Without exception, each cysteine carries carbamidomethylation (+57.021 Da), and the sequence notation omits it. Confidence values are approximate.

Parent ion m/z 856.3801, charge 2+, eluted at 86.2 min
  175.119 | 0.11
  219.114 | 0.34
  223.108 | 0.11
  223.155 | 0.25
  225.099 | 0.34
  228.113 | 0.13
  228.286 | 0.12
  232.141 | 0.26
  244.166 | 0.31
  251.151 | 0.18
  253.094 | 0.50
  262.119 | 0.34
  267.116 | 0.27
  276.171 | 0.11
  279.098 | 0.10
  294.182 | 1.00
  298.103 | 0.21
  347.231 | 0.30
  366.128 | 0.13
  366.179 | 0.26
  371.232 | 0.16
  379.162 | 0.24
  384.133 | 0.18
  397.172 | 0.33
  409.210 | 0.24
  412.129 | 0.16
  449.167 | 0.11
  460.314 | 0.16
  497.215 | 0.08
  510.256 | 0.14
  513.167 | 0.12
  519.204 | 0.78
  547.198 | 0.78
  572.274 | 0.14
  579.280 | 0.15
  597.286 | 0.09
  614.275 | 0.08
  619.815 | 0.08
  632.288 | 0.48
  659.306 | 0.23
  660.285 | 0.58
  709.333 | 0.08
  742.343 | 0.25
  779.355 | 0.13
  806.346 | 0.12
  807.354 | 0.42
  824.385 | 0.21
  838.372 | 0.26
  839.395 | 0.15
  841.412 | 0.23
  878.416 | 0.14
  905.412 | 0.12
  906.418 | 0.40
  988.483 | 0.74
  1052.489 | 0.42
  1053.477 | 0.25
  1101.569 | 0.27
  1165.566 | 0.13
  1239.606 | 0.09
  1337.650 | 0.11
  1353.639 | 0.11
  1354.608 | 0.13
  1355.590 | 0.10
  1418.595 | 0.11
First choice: YMDHIFVM[Oxidation]SYDFK
Match confidence: near certain
Mass error: +2.0 ppm
Bond coverage: 9 of 12
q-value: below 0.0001
Observed mass: 1710.746 Da
Peak assignments: 294.182 y2 | 547.198 b4 | 519.204 a4 | 988.483 y8-CH4SO | 660.285 b5 | 632.288 a5 | 1052.489 y8 | 807.354 b6 | 906.418 b7 | 267.116 a2 | 1101.569 y9-CH4SO | 366.179 internal-DHI | 742.343 y6-CH4SO | 409.210 y3 | 841.412 y7-CH4SO | 659.306 y5 | 824.385 parent-CH4SO²⁺ | 384.133 internal-MDH | 572.274 y4 | 779.355 a6 | 1165.566 y9 | 806.346 y6 | 905.412 y7 | 513.167 internal-M[Oxidation]SYD | 1418.595 b11 | 276.171 y2-H2O | 709.333 y11²⁺

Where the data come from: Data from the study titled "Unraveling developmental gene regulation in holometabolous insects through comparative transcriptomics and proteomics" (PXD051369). Taxon: Bombyx mori. The sample: material: whole animal; time: pupa, day 3 post-pupation; stage: pupa. For digestion, trypsin was used. Instrument used: Orbitrap Exploris 480. Fragmentation used: HCD.